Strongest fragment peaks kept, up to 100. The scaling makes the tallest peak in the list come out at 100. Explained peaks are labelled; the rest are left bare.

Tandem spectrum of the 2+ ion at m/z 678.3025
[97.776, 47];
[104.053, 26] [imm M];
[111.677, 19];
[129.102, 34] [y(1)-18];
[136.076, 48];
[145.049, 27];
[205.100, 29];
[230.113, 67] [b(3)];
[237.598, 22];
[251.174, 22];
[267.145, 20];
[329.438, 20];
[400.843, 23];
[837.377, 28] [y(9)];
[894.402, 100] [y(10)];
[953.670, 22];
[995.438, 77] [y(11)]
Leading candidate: AGTMTGGTSGGMEAK [high]
Theoretical neutral mass: 1354.5857 Da
Mass error: +3.5 ppm
Explained intensity: 53%
Bond coverage: 4 of 14

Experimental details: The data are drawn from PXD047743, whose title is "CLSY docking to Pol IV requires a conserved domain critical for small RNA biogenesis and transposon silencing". Material from Arabidopsis thaliana was analysed. Experimental condition: material: flowers, immunoprecipitated. Protease used: trypsin. Recorded on Q Exactive.